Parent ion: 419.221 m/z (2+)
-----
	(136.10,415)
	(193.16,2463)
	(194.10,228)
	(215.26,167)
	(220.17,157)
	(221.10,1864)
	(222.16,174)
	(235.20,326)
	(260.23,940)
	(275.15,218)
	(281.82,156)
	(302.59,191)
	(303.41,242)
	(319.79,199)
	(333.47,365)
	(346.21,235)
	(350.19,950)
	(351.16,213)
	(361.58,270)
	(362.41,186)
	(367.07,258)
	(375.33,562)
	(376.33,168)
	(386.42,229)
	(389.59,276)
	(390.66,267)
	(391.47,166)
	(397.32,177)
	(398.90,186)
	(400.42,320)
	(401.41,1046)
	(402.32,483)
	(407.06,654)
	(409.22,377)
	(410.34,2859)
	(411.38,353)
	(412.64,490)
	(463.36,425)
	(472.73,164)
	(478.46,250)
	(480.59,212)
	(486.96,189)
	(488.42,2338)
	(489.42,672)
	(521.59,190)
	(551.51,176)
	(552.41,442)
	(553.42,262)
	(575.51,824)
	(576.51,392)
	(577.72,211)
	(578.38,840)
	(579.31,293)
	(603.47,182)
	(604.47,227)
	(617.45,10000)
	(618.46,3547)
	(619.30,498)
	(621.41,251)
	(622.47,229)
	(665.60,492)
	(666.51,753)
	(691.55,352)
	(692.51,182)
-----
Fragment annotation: 136.10 immonium Y, 193.16 a(2), 221.10 b(2), 260.23 y(2), 350.19 b(3), 351.16 b(3) isotope, 375.33 y(3), 376.33 y(3) isotope, 410.34 p-H2O^2+, 463.36 b(4), 488.42 y(4), 489.42 y(4) isotope, 578.38 b(5), 579.31 b(5) isotope, 617.45 y(5), 618.46 y(5) isotope, 691.55 b(6), 692.51 b(6) isotope
ID: GYELDLK
Assignment confidence: near certain, 99%
Alternatives: none found
Modifications: none; Elemental formula: C38H60N8O13; Explained intensity: 67%; Bonds covered: 5 of 6; Stretches of unproven order: G1-Y2

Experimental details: Source species: Selaginella moellendorffii. Recorded for this sample: run type: fraction series; material: green tissue; extract: native protein extract, size exclusion chromatography; fraction: SEC fraction 12. Digestion: trypsin. Instrument: Orbitrap Fusion Lumos. Fragment m/z values are accurate only to about 0.5.